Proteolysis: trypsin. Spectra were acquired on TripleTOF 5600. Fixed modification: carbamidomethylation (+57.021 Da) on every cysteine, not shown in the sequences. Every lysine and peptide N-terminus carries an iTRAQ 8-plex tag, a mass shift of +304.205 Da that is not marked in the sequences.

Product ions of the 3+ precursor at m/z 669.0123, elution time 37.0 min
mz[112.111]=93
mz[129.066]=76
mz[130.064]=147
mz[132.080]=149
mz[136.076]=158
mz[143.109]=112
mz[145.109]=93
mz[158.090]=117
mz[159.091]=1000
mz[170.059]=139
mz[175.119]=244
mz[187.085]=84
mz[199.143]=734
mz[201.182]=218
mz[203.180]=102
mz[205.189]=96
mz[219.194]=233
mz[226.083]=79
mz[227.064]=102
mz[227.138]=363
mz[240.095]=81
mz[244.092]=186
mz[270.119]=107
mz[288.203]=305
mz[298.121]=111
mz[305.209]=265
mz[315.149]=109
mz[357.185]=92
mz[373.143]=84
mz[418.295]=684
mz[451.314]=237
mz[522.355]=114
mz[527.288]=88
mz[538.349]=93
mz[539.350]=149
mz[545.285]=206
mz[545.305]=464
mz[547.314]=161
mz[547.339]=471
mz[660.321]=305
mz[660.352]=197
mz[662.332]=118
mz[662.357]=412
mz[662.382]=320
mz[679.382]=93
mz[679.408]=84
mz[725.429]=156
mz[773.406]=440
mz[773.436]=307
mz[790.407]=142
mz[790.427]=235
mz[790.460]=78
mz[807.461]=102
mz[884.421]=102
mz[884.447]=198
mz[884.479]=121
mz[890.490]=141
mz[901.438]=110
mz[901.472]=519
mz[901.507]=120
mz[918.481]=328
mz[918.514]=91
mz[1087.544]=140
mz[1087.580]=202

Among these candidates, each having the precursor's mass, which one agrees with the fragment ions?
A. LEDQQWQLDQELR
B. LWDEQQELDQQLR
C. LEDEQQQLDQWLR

Option A, LEDQQWQLDQELR. Matching b and y ions: 12 for A, 4 for B and 5 for C.

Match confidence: 0.99
Assignments:
158.09 → y1-NH3+
159.09 → imm. W
175.12 → y1+
244.09 → internal DQ
288.20 → y2+
305.21 → intact tag
418.30 → b1+
527.29 → y4-H2O+
545.31 → y4+
547.34 → b2+
660.32 → y5+
662.36 → b3+
773.41 → y6+
790.43 → b4+
884.45 → y7-NH3+
890.49 → a5+
901.47 → y7+
918.48 → b5+
1087.54 → y8+